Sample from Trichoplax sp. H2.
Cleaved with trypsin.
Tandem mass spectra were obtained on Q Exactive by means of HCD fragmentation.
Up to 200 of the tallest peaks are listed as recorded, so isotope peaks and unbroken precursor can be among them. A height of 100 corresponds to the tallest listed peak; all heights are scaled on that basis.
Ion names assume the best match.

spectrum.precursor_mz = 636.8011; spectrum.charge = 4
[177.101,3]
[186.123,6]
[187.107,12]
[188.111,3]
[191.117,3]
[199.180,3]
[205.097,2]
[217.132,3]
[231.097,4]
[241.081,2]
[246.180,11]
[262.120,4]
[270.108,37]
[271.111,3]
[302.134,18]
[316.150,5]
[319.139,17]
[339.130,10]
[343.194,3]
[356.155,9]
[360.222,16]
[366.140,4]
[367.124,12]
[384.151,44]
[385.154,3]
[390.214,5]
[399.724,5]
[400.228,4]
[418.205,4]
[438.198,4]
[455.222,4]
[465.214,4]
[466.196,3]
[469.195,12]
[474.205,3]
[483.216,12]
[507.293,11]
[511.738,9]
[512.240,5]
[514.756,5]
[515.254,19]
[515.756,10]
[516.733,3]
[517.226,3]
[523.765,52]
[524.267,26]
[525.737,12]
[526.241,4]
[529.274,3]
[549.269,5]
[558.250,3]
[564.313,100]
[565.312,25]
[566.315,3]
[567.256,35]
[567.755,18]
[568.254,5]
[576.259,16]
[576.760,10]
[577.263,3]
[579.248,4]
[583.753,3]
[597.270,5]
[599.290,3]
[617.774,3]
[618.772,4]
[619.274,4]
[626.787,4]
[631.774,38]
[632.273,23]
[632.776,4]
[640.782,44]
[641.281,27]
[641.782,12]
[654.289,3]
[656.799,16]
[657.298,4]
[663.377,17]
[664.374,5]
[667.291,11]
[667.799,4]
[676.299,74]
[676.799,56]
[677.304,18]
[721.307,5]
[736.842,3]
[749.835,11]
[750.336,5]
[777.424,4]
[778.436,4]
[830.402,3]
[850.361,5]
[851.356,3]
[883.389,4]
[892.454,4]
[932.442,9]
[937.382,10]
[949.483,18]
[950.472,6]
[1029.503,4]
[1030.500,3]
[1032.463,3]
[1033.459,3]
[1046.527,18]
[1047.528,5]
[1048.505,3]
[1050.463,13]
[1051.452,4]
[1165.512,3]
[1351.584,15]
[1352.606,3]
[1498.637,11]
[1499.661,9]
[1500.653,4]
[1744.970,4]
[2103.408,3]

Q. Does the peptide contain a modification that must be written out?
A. No, there is none to report.

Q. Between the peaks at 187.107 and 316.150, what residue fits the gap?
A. Spacing 129.043 -> glutamate (E), residue mass 129.043.

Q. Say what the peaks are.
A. 246.18 is y2+, 360.22 is y3+, 507.29 is y4+, 564.31 is y5+, 663.38 is y6+, 777.42 is y7+, 892.45 is y8+, 949.48 is y9+, 1046.53 is y10+, 523.77 is y10++, 187.11 is b2+, 316.15 is b3+, 721.31 is b6+, 850.36 is b7+, 937.38 is b8+, 469.20 is b8++, 1050.46 is b9+, 525.74 is b9++, 576.26 is b10++, 640.78 is b11++, 1351.58 is b12+, 676.30 is b12++, 749.84 is b13++, 343.19 is y3-NH3+, 932.44 is y9-NH3+, 1029.50 is y10-NH3+, 514.76 is y10-H2O++, 515.25 is y10-NH3++, 1032.46 is b9-H2O+, 516.73 is b9-H2O++, 567.26 is b10-H2O++, 631.77 is b11-H2O++, 667.29 is b12-H2O++, 177.10 is internal GF-CO, 205.10 is internal GF, 231.10 is internal TE, 262.12 is internal FN, 270.11 is internal PGD, 302.13 is internal TEA, 319.14 is internal GFN, 384.15 is internal PGDN, 418.21 is internal NVGF, 483.22 is internal PGDNV, 188.11 is b2+ isotope, 271.11 is internal PGD isotope, 385.15 is internal PGDN isotope, 515.76 is y10-NH3++ isotope, 524.27 is y10++ isotope, 526.24 is b9++ isotope, 565.31 is y5+ isotope, 566.32 is y5+ 2nd isotope, 567.76 is b10-H2O++ isotope, 568.25 is b10-H2O++ 2nd isotope, 576.76 is b10++ isotope, 577.26 is b10++ 2nd isotope, 632.27 is b11-H2O++ isotope, 632.78 is b11-H2O++ 2nd isotope, 641.28 is b11++ isotope, 641.78 is b11++ 2nd isotope, 676.80 is b12++ isotope, 677.30 is b12++ 2nd isotope, 750.34 is b13++ isotope, 1030.50 is y10-NH3+ isotope, 1033.46 is b9-H2O+ isotope, 1047.53 is y10+ isotope

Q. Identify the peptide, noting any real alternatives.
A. SVEMHHESLTEAFPGDNVGFNVK, probability 99%

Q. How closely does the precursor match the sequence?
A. By calculation the m/z is 636.8010, which means an error of +0.1 ppm.

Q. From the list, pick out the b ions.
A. b2, b3, b6, b7, b8, b9, b10, b11, b12 and b13.

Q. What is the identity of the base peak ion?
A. m/z 564.313 is identified as y5+, representing the last 5 residues (GFNVK), charge 1+.

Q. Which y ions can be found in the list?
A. y2, y3, y4, y5, y6, y7, y8, y9 and y10.